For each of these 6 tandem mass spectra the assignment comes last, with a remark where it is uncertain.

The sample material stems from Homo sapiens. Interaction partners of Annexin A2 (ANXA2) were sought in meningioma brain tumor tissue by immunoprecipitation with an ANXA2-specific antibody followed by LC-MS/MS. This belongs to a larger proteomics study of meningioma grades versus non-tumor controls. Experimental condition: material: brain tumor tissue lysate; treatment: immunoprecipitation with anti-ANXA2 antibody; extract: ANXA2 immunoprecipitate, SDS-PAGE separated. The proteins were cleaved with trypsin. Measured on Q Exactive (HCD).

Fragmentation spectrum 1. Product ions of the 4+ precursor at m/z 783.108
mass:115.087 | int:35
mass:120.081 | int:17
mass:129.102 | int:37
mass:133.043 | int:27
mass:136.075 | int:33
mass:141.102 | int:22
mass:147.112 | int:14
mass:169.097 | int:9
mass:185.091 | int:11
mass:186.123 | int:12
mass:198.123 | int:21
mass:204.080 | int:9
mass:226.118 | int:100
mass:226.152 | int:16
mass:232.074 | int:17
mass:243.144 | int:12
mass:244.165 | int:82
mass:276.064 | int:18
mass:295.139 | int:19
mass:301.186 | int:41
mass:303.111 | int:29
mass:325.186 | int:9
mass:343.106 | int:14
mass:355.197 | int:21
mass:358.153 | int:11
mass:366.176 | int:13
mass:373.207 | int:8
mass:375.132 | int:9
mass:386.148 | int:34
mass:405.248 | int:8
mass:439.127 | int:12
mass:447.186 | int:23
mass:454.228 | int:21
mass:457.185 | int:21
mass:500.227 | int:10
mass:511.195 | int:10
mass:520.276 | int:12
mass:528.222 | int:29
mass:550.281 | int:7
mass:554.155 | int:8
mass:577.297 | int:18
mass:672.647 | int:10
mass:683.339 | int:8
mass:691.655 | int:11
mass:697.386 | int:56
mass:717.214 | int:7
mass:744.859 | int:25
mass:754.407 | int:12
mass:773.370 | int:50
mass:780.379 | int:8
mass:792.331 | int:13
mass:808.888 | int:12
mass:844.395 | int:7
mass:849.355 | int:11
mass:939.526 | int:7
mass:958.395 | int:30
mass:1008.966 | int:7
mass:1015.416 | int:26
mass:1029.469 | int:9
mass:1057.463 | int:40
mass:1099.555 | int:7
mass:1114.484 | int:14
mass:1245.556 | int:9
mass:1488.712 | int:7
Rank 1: KLYDYC[Carbamidomethyl]DVPQC[Carbamidomethyl]AAPSFDC[Carbamidomethyl]GK[Carbamidomethyl]PQVEPK
Confidence: 0.70
Could also be: something else, probability 0.30
Precursor neutral mass: 3128.403 Da
Peak identities:
mass:115.087 | int:35 | assignment:none
mass:120.081 | int:17 | assignment:F immonium
mass:129.102 | int:37 | assignment:y1-H2O
mass:133.043 | int:27 | assignment:C(cam) immonium
mass:136.075 | int:33 | assignment:Y immonium
mass:141.102 | int:22 | assignment:none
mass:147.112 | int:14 | assignment:y1
mass:169.097 | int:9 | assignment:none
mass:185.091 | int:11 | assignment:none
mass:186.123 | int:12 | assignment:none
mass:198.123 | int:21 | assignment:none
mass:204.080 | int:9 | assignment:none
mass:226.118 | int:100 | assignment:none
mass:226.152 | int:16 | assignment:none
mass:232.074 | int:17 | assignment:none
mass:243.144 | int:12 | assignment:none
mass:244.165 | int:82 | assignment:y2
mass:276.064 | int:18 | assignment:none
mass:295.139 | int:19 | assignment:none
mass:301.186 | int:41 | assignment:none
mass:303.111 | int:29 | assignment:internal C[Carbamidomethyl]AA
mass:325.186 | int:9 | assignment:internal VPQ
mass:343.106 | int:14 | assignment:none
mass:355.197 | int:21 | assignment:y3-H2O
mass:358.153 | int:11 | assignment:none
mass:366.176 | int:13 | assignment:none
mass:373.207 | int:8 | assignment:y3
mass:375.132 | int:9 | assignment:internal C[Carbamidomethyl]DV
mass:386.148 | int:34 | assignment:internal PQC[Carbamidomethyl]
mass:405.248 | int:8 | assignment:b3
mass:439.127 | int:12 | assignment:internal DYC[Carbamidomethyl]
mass:447.186 | int:23 | assignment:internal PSFD
mass:454.228 | int:21 | assignment:internal PQVE
mass:457.185 | int:21 | assignment:internal PQC[Carbamidomethyl]A
mass:500.227 | int:10 | assignment:internal C[Carbamidomethyl]GK[Carbamidomethyl]P
mass:511.195 | int:10 | assignment:none
mass:520.276 | int:12 | assignment:b4
mass:528.222 | int:29 | assignment:internal PQC[Carbamidomethyl]AA
mass:550.281 | int:7 | assignment:y9++
mass:554.155 | int:8 | assignment:internal DYC[Carbamidomethyl]D
mass:577.297 | int:18 | assignment:none
mass:672.647 | int:10 | assignment:none
mass:683.339 | int:8 | assignment:b5
mass:691.655 | int:11 | assignment:y18+++
mass:697.386 | int:56 | assignment:y6
mass:717.214 | int:7 | assignment:none
mass:744.859 | int:25 | assignment:none
mass:754.407 | int:12 | assignment:none
mass:773.370 | int:50 | assignment:y13++
mass:780.379 | int:8 | assignment:none
mass:792.331 | int:13 | assignment:none
mass:808.888 | int:12 | assignment:y14++
mass:844.395 | int:7 | assignment:none
mass:849.355 | int:11 | assignment:none
mass:939.526 | int:7 | assignment:y8
mass:958.395 | int:30 | assignment:b7
mass:1008.966 | int:7 | assignment:none
mass:1015.416 | int:26 | assignment:none
mass:1029.469 | int:9 | assignment:a8
mass:1057.463 | int:40 | assignment:b8
mass:1099.555 | int:7 | assignment:y9
mass:1114.484 | int:14 | assignment:none
mass:1245.556 | int:9 | assignment:none
mass:1488.712 | int:7 | assignment:none

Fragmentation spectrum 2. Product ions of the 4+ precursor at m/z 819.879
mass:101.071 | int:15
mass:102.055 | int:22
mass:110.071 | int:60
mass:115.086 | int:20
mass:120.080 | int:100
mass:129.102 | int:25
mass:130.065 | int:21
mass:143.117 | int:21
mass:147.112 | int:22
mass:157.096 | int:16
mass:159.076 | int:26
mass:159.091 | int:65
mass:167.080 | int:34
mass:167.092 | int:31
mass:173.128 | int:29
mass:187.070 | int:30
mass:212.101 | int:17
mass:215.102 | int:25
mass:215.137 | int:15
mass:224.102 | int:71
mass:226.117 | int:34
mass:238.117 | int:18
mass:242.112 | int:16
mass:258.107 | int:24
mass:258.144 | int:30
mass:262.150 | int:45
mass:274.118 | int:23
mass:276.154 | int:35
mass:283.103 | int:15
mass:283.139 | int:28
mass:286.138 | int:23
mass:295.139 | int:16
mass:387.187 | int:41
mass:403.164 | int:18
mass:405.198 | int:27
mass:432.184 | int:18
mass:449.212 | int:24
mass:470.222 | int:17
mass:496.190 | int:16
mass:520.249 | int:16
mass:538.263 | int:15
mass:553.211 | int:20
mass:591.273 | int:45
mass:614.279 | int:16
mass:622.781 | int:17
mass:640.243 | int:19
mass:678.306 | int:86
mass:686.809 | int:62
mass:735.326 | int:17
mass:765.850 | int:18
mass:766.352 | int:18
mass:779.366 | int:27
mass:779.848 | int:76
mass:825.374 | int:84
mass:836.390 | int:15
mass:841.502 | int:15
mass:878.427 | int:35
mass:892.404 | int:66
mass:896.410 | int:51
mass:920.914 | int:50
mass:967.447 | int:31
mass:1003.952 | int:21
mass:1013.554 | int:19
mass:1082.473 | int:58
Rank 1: DGWH[Carbamidomethyl]SWPIAHQWPQGPSAVDAAFSWEEK
Confidence: 0.35
Could also be: [Carbamidomethyl]-DGWHSWPIAHQWPQGPSAVDAAFSWEEK, probability 0.25; D[Carbamidomethyl]GWHSWPIAHQWPQGPSAVDAAFSWEEK, probability 0.10; something else, probability 0.30
Too few site-determining ions to place the modification firmly.
Precursor neutral mass: 3275.487 Da
Peak identities under the best match:
mass:101.071 | int:15 | assignment:Q immonium
mass:102.055 | int:22 | assignment:E immonium
mass:110.071 | int:60 | assignment:H immonium
mass:115.086 | int:20 | assignment:none
mass:120.080 | int:100 | assignment:F immonium
mass:129.102 | int:25 | assignment:y1-H2O
mass:130.065 | int:21 | assignment:none
mass:143.117 | int:21 | assignment:none
mass:147.112 | int:22 | assignment:y1
mass:157.096 | int:16 | assignment:none
mass:159.076 | int:26 | assignment:internal SA
mass:159.091 | int:65 | assignment:W immonium
mass:167.080 | int:34 | assignment:none
mass:167.092 | int:31 | assignment:none
mass:173.128 | int:29 | assignment:none
mass:187.070 | int:30 | assignment:internal DA
mass:212.101 | int:17 | assignment:none
mass:215.102 | int:25 | assignment:internal VD
mass:215.137 | int:15 | assignment:none
mass:224.102 | int:71 | assignment:internal GPS-H2O
mass:226.117 | int:34 | assignment:internal PQ
mass:238.117 | int:18 | assignment:none
mass:242.112 | int:16 | assignment:internal GPS
mass:258.107 | int:24 | assignment:internal DAA
mass:258.144 | int:30 | assignment:y2-H2O
mass:262.150 | int:45 | assignment:none
mass:274.118 | int:23 | assignment:internal SW
mass:276.154 | int:35 | assignment:y2
mass:283.103 | int:15 | assignment:none
mass:283.139 | int:28 | assignment:internal PQG
mass:286.138 | int:23 | assignment:internal AVD
mass:295.139 | int:16 | assignment:none
mass:387.187 | int:41 | assignment:y3-H2O
mass:403.164 | int:18 | assignment:none
mass:405.198 | int:27 | assignment:y3
mass:432.184 | int:18 | assignment:none
mass:449.212 | int:24 | assignment:none
mass:470.222 | int:17 | assignment:internal PSAVD
mass:496.190 | int:16 | assignment:none
mass:520.249 | int:16 | assignment:none
mass:538.263 | int:15 | assignment:none
mass:553.211 | int:20 | assignment:b4
mass:591.273 | int:45 | assignment:y4
mass:614.279 | int:16 | assignment:b15+++
mass:622.781 | int:17 | assignment:b10++
mass:640.243 | int:19 | assignment:b5
mass:678.306 | int:86 | assignment:y5
mass:686.809 | int:62 | assignment:b11++
mass:735.326 | int:17 | assignment:none
mass:765.850 | int:18 | assignment:none
mass:766.352 | int:18 | assignment:none
mass:779.366 | int:27 | assignment:none
mass:779.848 | int:76 | assignment:b12++
mass:825.374 | int:84 | assignment:y6
mass:836.390 | int:15 | assignment:none
mass:841.502 | int:15 | assignment:none
mass:878.427 | int:35 | assignment:none
mass:892.404 | int:66 | assignment:b14++
mass:896.410 | int:51 | assignment:y7
mass:920.914 | int:50 | assignment:b15++
mass:967.447 | int:31 | assignment:y8
mass:1003.952 | int:21 | assignment:b17-H2O++
mass:1013.554 | int:19 | assignment:none
mass:1082.473 | int:58 | assignment:y9

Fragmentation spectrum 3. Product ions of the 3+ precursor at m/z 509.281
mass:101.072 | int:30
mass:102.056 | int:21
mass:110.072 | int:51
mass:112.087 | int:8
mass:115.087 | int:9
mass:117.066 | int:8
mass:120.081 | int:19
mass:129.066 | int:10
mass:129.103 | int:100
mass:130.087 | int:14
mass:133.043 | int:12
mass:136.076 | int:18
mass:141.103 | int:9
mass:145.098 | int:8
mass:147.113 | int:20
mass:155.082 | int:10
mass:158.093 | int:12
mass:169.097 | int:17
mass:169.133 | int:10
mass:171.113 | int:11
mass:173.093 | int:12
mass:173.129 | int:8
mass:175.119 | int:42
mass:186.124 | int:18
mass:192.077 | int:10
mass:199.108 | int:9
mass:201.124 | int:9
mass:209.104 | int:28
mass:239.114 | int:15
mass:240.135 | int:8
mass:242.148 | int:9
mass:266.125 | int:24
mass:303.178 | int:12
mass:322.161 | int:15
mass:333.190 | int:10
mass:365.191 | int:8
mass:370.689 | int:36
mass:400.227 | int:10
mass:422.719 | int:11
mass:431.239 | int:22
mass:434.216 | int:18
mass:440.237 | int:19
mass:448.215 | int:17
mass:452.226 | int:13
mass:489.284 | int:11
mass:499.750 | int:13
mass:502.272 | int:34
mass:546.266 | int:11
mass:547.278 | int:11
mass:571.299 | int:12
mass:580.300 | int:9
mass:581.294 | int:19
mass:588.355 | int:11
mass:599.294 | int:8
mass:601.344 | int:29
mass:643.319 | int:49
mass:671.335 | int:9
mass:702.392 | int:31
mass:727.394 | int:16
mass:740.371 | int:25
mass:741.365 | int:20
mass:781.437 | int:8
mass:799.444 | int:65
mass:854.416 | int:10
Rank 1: [Carbamidomethyl]-AHVSFKPTVAQQR
Confidence: 0.85
Could also be: something else, probability 0.15
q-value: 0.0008
Precursor neutral mass: 1524.821 Da
Peak identities:
mass:101.072 | int:30 | assignment:a1
mass:102.056 | int:21 | assignment:none
mass:110.072 | int:51 | assignment:H immonium
mass:112.087 | int:8 | assignment:R-NH3 immonium
mass:115.087 | int:9 | assignment:none
mass:117.066 | int:8 | assignment:none
mass:120.081 | int:19 | assignment:F immonium
mass:129.066 | int:10 | assignment:b1
mass:129.103 | int:100 | assignment:none
mass:130.087 | int:14 | assignment:none
mass:133.043 | int:12 | assignment:none
mass:136.076 | int:18 | assignment:none
mass:141.103 | int:9 | assignment:none
mass:145.098 | int:8 | assignment:none
mass:147.113 | int:20 | assignment:none
mass:155.082 | int:10 | assignment:none
mass:158.093 | int:12 | assignment:y1-NH3
mass:169.097 | int:17 | assignment:none
mass:169.133 | int:10 | assignment:none
mass:171.113 | int:11 | assignment:internal VA
mass:173.093 | int:12 | assignment:none
mass:173.129 | int:8 | assignment:internal TV-CO
mass:175.119 | int:42 | assignment:y1
mass:186.124 | int:18 | assignment:none
mass:192.077 | int:10 | assignment:none
mass:199.108 | int:9 | assignment:internal PT
mass:201.124 | int:9 | assignment:internal TV
mass:209.104 | int:28 | assignment:none
mass:239.114 | int:15 | assignment:none
mass:240.135 | int:8 | assignment:none
mass:242.148 | int:9 | assignment:none
mass:266.125 | int:24 | assignment:b2
mass:303.178 | int:12 | assignment:y2
mass:322.161 | int:15 | assignment:none
mass:333.190 | int:10 | assignment:none
mass:365.191 | int:8 | assignment:b3
mass:370.689 | int:36 | assignment:none
mass:400.227 | int:10 | assignment:y7++
mass:422.719 | int:11 | assignment:none
mass:431.239 | int:22 | assignment:y3
mass:434.216 | int:18 | assignment:b4-H2O
mass:440.237 | int:19 | assignment:none
mass:448.215 | int:17 | assignment:none
mass:452.226 | int:13 | assignment:b4
mass:489.284 | int:11 | assignment:none
mass:499.750 | int:13 | assignment:none
mass:502.272 | int:34 | assignment:y4
mass:546.266 | int:11 | assignment:none
mass:547.278 | int:11 | assignment:none
mass:571.299 | int:12 | assignment:a5
mass:580.300 | int:9 | assignment:none
mass:581.294 | int:19 | assignment:none
mass:588.355 | int:11 | assignment:none
mass:599.294 | int:8 | assignment:b5
mass:601.344 | int:29 | assignment:y5
mass:643.319 | int:49 | assignment:none
mass:671.335 | int:9 | assignment:none
mass:702.392 | int:31 | assignment:y6
mass:727.394 | int:16 | assignment:b6
mass:740.371 | int:25 | assignment:none
mass:741.365 | int:20 | assignment:none
mass:781.437 | int:8 | assignment:y7-H2O
mass:799.444 | int:65 | assignment:y7
mass:854.416 | int:10 | assignment:none

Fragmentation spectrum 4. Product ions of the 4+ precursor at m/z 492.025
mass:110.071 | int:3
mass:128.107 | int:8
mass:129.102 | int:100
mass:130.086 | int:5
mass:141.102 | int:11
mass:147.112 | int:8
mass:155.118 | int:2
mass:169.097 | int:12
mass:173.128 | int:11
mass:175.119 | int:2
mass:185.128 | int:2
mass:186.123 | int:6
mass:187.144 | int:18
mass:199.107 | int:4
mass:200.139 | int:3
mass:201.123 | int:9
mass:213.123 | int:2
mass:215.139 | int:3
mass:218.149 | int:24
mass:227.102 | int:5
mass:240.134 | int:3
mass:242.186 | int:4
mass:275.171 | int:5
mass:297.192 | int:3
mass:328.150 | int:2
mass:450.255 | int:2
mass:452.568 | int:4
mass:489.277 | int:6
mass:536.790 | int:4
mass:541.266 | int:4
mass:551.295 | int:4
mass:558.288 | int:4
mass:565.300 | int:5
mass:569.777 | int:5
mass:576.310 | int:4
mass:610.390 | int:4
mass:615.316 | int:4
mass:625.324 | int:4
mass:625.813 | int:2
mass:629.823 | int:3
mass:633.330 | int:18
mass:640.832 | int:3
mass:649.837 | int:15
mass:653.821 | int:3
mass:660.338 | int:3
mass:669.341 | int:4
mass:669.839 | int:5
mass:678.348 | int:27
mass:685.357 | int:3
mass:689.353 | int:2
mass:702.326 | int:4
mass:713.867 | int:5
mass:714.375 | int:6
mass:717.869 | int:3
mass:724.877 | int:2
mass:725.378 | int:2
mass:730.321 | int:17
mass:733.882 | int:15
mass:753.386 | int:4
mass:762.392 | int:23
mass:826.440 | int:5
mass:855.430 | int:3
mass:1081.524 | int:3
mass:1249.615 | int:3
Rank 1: VTIKPAPETEK[Carbamidomethyl]RPQDAK
Confidence: 0.50
Could also be: VTIKPAPETE[Carbamidomethyl]KRPQDAK, probability 0.10; VTIKPAPETEKRPQD[Carbamidomethyl]AK, probability 0.05; VTIKPAPE[Carbamidomethyl]TEKRPQDAK, probability 0.05; something else, probability 0.30
Too few site-determining ions to place the modification firmly.
Precursor neutral mass: 1964.071 Da
Peak identities under the best match:
mass:110.071 | int:3 | assignment:none
mass:128.107 | int:8 | assignment:none
mass:129.102 | int:100 | assignment:y1-H2O
mass:130.086 | int:5 | assignment:y1-NH3
mass:141.102 | int:11 | assignment:none
mass:147.112 | int:8 | assignment:y1
mass:155.118 | int:2 | assignment:none
mass:169.097 | int:12 | assignment:none
mass:173.128 | int:11 | assignment:a2
mass:175.119 | int:2 | assignment:none
mass:185.128 | int:2 | assignment:none
mass:186.123 | int:6 | assignment:none
mass:187.144 | int:18 | assignment:none
mass:199.107 | int:4 | assignment:none
mass:200.139 | int:3 | assignment:y2-H2O
mass:201.123 | int:9 | assignment:b2
mass:213.123 | int:2 | assignment:none
mass:215.139 | int:3 | assignment:none
mass:218.149 | int:24 | assignment:y2
mass:227.102 | int:5 | assignment:none
mass:240.134 | int:3 | assignment:none
mass:242.186 | int:4 | assignment:none
mass:275.171 | int:5 | assignment:none
mass:297.192 | int:3 | assignment:internal KPA
mass:328.150 | int:2 | assignment:internal PET
mass:450.255 | int:2 | assignment:y7++
mass:452.568 | int:4 | assignment:y11+++
mass:489.277 | int:6 | assignment:none
mass:536.790 | int:4 | assignment:none
mass:541.266 | int:4 | assignment:y5-NH3
mass:551.295 | int:4 | assignment:y14+++
mass:558.288 | int:4 | assignment:y5
mass:565.300 | int:5 | assignment:y9++
mass:569.777 | int:5 | assignment:none
mass:576.310 | int:4 | assignment:none
mass:610.390 | int:4 | assignment:b6
mass:615.316 | int:4 | assignment:none
mass:625.324 | int:4 | assignment:none
mass:625.813 | int:2 | assignment:none
mass:629.823 | int:3 | assignment:y10++
mass:633.330 | int:18 | assignment:none
mass:640.832 | int:3 | assignment:none
mass:649.837 | int:15 | assignment:none
mass:653.821 | int:3 | assignment:none
mass:660.338 | int:3 | assignment:none
mass:669.341 | int:4 | assignment:y11-H2O++
mass:669.839 | int:5 | assignment:y11-NH3++
mass:678.348 | int:27 | assignment:y11++
mass:685.357 | int:3 | assignment:none
mass:689.353 | int:2 | assignment:none
mass:702.326 | int:4 | assignment:none
mass:713.867 | int:5 | assignment:y12++
mass:714.375 | int:6 | assignment:y12++ 13C
mass:717.869 | int:3 | assignment:none
mass:724.877 | int:2 | assignment:none
mass:725.378 | int:2 | assignment:none
mass:730.321 | int:17 | assignment:none
mass:733.882 | int:15 | assignment:none
mass:753.386 | int:4 | assignment:y13-H2O++
mass:762.392 | int:23 | assignment:y13++
mass:826.440 | int:5 | assignment:y14++
mass:855.430 | int:3 | assignment:none
mass:1081.524 | int:3 | assignment:none
mass:1249.615 | int:3 | assignment:none

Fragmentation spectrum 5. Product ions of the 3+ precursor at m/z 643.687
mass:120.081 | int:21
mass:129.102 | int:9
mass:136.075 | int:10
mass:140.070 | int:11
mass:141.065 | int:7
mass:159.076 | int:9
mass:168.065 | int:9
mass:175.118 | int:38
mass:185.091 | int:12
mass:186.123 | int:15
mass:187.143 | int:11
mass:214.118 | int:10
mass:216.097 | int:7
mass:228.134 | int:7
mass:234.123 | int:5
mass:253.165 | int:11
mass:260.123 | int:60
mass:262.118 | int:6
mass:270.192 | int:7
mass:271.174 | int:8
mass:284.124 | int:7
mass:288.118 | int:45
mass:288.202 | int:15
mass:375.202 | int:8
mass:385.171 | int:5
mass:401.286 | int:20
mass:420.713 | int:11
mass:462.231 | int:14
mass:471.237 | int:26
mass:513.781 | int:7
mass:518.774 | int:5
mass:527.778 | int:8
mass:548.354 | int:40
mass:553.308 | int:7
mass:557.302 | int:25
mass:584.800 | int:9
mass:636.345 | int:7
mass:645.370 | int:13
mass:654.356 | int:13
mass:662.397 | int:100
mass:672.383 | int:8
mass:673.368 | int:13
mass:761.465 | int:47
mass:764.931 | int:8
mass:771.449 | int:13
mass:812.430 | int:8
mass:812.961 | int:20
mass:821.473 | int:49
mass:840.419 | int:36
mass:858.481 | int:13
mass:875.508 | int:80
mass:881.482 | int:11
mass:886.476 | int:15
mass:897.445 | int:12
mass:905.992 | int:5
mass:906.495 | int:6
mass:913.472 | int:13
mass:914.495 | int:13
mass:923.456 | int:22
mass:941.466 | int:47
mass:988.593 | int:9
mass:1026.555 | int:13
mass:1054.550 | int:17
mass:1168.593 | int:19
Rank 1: [Carbamidomethyl]-TELRPGETLNVNFLLR
Confidence: 0.60
Could also be: TE[Carbamidomethyl]LRPGETLNVNFLLR, probability 0.15; something else, probability 0.25
Too few site-determining ions to place the modification firmly.
Precursor neutral mass: 1928.039 Da
Peak identities under the best match:
mass:120.081 | int:21 | assignment:F immonium
mass:129.102 | int:9 | assignment:none
mass:136.075 | int:10 | assignment:none
mass:140.070 | int:11 | assignment:none
mass:141.065 | int:7 | assignment:none
mass:159.076 | int:9 | assignment:b1
mass:168.065 | int:9 | assignment:none
mass:175.118 | int:38 | assignment:y1
mass:185.091 | int:12 | assignment:none
mass:186.123 | int:15 | assignment:internal NV-CO
mass:187.143 | int:11 | assignment:none
mass:214.118 | int:10 | assignment:internal NV
mass:216.097 | int:7 | assignment:none
mass:228.134 | int:7 | assignment:internal LN
mass:234.123 | int:5 | assignment:internal NF-CO
mass:253.165 | int:11 | assignment:none
mass:260.123 | int:60 | assignment:a2
mass:262.118 | int:6 | assignment:internal NF
mass:270.192 | int:7 | assignment:y2-H2O
mass:271.174 | int:8 | assignment:y2-NH3
mass:284.124 | int:7 | assignment:internal PGE
mass:288.118 | int:45 | assignment:b2
mass:288.202 | int:15 | assignment:y2
mass:375.202 | int:8 | assignment:internal NFL
mass:385.171 | int:5 | assignment:internal PGET
mass:401.286 | int:20 | assignment:y3
mass:420.713 | int:11 | assignment:b7++
mass:462.231 | int:14 | assignment:b8-H2O++
mass:471.237 | int:26 | assignment:b8++
mass:513.781 | int:7 | assignment:none
mass:518.774 | int:5 | assignment:b9-H2O++
mass:527.778 | int:8 | assignment:b9++
mass:548.354 | int:40 | assignment:y4
mass:553.308 | int:7 | assignment:none
mass:557.302 | int:25 | assignment:b4
mass:584.800 | int:9 | assignment:b10++
mass:636.345 | int:7 | assignment:b5-H2O
mass:645.370 | int:13 | assignment:y5-NH3
mass:654.356 | int:13 | assignment:b5
mass:662.397 | int:100 | assignment:y5
mass:672.383 | int:8 | assignment:none
mass:673.368 | int:13 | assignment:none
mass:761.465 | int:47 | assignment:y6
mass:764.931 | int:8 | assignment:y13++
mass:771.449 | int:13 | assignment:none
mass:812.430 | int:8 | assignment:b14-H2O++
mass:812.961 | int:20 | assignment:y14-NH3++
mass:821.473 | int:49 | assignment:y14++
mass:840.419 | int:36 | assignment:b7
mass:858.481 | int:13 | assignment:y7-NH3
mass:875.508 | int:80 | assignment:y7
mass:881.482 | int:11 | assignment:none
mass:886.476 | int:15 | assignment:none
mass:897.445 | int:12 | assignment:none
mass:905.992 | int:5 | assignment:none
mass:906.495 | int:6 | assignment:none
mass:913.472 | int:13 | assignment:a8
mass:914.495 | int:13 | assignment:none
mass:923.456 | int:22 | assignment:b8-H2O
mass:941.466 | int:47 | assignment:b8
mass:988.593 | int:9 | assignment:y8
mass:1026.555 | int:13 | assignment:a9
mass:1054.550 | int:17 | assignment:b9
mass:1168.593 | int:19 | assignment:b10

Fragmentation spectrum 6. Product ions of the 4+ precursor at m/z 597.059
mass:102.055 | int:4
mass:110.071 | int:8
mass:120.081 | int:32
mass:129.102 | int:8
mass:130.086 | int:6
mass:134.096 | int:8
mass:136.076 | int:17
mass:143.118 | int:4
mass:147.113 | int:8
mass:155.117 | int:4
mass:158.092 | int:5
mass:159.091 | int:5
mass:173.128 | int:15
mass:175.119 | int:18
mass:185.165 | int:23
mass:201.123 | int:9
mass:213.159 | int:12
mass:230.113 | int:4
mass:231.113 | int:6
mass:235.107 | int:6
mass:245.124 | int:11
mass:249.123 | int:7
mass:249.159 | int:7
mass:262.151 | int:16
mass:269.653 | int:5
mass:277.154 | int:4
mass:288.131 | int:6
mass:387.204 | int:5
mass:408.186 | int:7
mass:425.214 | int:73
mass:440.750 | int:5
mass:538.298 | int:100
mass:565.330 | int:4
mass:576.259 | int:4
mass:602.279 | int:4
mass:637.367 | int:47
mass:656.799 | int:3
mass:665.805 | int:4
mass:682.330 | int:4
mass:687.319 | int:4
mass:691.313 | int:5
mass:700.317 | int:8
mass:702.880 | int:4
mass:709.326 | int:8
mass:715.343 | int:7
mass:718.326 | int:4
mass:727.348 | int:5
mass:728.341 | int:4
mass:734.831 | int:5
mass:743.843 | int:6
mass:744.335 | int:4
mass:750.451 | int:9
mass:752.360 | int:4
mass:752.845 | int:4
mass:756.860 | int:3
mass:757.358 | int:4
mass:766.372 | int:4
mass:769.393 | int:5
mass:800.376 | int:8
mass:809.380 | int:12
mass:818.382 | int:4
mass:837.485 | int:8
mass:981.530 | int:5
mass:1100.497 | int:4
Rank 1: [Carbamidomethyl]-EFSHLGKEDFTSLSLVLYSR
Confidence: 0.45
Could also be: EFSH[Carbamidomethyl]LGKEDFTSLSLVLYSR, probability 0.15; E[Carbamidomethyl]FSHLGKEDFTSLSLVLYSR, probability 0.05; something else, probability 0.35
Too few site-determining ions to place the modification firmly.
Precursor neutral mass: 2384.207 Da
Peak identities under the best match:
mass:102.055 | int:4 | assignment:E immonium
mass:110.071 | int:8 | assignment:H immonium
mass:120.081 | int:32 | assignment:F immonium
mass:129.102 | int:8 | assignment:none
mass:130.086 | int:6 | assignment:none
mass:134.096 | int:8 | assignment:none
mass:136.076 | int:17 | assignment:Y immonium
mass:143.118 | int:4 | assignment:none
mass:147.113 | int:8 | assignment:none
mass:155.117 | int:4 | assignment:none
mass:158.092 | int:5 | assignment:y1-NH3
mass:159.091 | int:5 | assignment:none
mass:173.128 | int:15 | assignment:internal SL-CO
mass:175.119 | int:18 | assignment:y1
mass:185.165 | int:23 | assignment:internal LV-CO
mass:201.123 | int:9 | assignment:internal SL
mass:213.159 | int:12 | assignment:internal LV
mass:230.113 | int:4 | assignment:none
mass:231.113 | int:6 | assignment:internal FT-H2O
mass:235.107 | int:6 | assignment:internal FS
mass:245.124 | int:11 | assignment:y2-NH3
mass:249.123 | int:7 | assignment:internal FT
mass:249.159 | int:7 | assignment:internal LY-CO
mass:262.151 | int:16 | assignment:y2
mass:269.653 | int:5 | assignment:y4++
mass:277.154 | int:4 | assignment:internal LY
mass:288.131 | int:6 | assignment:none
mass:387.204 | int:5 | assignment:none
mass:408.186 | int:7 | assignment:y3-NH3
mass:425.214 | int:73 | assignment:y3
mass:440.750 | int:5 | assignment:none
mass:538.298 | int:100 | assignment:y4
mass:565.330 | int:4 | assignment:none
mass:576.259 | int:4 | assignment:none
mass:602.279 | int:4 | assignment:none
mass:637.367 | int:47 | assignment:y5
mass:656.799 | int:3 | assignment:none
mass:665.805 | int:4 | assignment:b11-H2O++
mass:682.330 | int:4 | assignment:none
mass:687.319 | int:4 | assignment:none
mass:691.313 | int:5 | assignment:none
mass:700.317 | int:8 | assignment:none
mass:702.880 | int:4 | assignment:none
mass:709.326 | int:8 | assignment:b12-H2O++
mass:715.343 | int:7 | assignment:none
mass:718.326 | int:4 | assignment:b12++
mass:727.348 | int:5 | assignment:none
mass:728.341 | int:4 | assignment:b6
mass:734.831 | int:5 | assignment:none
mass:743.843 | int:6 | assignment:none
mass:744.335 | int:4 | assignment:none
mass:750.451 | int:9 | assignment:y6
mass:752.360 | int:4 | assignment:none
mass:752.845 | int:4 | assignment:none
mass:756.860 | int:3 | assignment:none
mass:757.358 | int:4 | assignment:none
mass:766.372 | int:4 | assignment:none
mass:769.393 | int:5 | assignment:none
mass:800.376 | int:8 | assignment:none
mass:809.380 | int:12 | assignment:b14-H2O++
mass:818.382 | int:4 | assignment:b14++
mass:837.485 | int:8 | assignment:y7
mass:981.530 | int:5 | assignment:none
mass:1100.497 | int:4 | assignment:b9